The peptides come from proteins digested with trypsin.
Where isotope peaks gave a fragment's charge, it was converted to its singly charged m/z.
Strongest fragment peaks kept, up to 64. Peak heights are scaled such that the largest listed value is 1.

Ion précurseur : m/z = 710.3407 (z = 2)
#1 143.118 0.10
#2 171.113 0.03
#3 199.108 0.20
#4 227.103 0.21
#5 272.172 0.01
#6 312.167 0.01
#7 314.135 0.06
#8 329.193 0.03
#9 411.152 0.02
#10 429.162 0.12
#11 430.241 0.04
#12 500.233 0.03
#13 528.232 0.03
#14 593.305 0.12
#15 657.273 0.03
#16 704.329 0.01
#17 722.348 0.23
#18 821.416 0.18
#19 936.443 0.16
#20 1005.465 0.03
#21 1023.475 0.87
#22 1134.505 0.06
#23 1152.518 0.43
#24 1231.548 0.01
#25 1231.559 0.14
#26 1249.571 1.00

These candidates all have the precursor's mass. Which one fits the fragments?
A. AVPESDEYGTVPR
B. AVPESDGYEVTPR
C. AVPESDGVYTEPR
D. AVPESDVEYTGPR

D. Matching the b and y ions to the spectrum gives 7 for A, 7 for B, 7 for C and 11 for D.

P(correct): 0.99
Fragment annotation: 143.118 a2 | 171.113 b2 | 199.108 int PE-CO | 227.103 int PE | 272.172 y2 | 312.167 y3-NH3 | 314.135 int PES | 329.193 y3 | 429.162 int PESD | 430.241 y4 | 528.232 int PESDV | 593.305 y5 | 657.273 int PESDVE | 722.348 y6 | 821.416 y7 | 936.443 y8 | 1005.465 y9-H2O | 1023.475 y9 | 1134.505 y10-H2O | 1152.518 y10 | 1231.559 y11-H2O | 1249.571 y11